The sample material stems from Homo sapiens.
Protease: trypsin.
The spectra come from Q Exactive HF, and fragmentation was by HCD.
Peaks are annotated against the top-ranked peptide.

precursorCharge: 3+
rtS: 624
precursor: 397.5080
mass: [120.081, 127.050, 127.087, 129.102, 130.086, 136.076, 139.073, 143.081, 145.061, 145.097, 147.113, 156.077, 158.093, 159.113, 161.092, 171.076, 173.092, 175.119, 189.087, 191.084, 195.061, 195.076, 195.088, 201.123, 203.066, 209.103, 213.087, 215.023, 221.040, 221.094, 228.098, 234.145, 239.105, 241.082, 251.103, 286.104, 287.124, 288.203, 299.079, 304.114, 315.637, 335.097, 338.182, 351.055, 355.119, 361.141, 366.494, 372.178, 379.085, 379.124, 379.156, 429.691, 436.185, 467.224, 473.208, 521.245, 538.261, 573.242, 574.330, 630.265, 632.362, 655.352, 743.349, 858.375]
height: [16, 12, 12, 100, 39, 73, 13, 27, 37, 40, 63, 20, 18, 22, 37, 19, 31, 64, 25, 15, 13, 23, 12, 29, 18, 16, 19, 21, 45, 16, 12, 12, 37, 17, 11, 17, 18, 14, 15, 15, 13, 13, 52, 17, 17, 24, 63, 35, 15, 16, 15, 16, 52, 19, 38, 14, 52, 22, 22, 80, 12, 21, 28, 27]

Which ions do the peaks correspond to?
b_2-H2O 127.050
y_1-H2O 129.102
y_1-NH3 130.086
b_2 145.061
y_1 147.113
b_3-H2O 228.098
internal TSD-H2O 286.104
y_4^2 287.124
internal TSD 304.114
y_5^2 315.637
internal GHC(+57.02) 355.119
y_6^2 372.178
y_7^2 429.691
y_3 436.185
y_8^2 473.208
y_4 573.242
y_5 630.265
y_6 743.349
y_7 858.375

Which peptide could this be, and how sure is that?
- GSTSDLGHC(+57.02)EK (prob. 99%)

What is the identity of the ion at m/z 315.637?
That peak, m/z 315.637, is y_5^2: the last 5 residues (GHCEK), charge 2+.

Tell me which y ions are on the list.
y1, y3, y4, y5, y6, y7 and y8.

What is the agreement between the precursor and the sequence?
Calculated m/z: 397.5084; error: -1.0 ppm.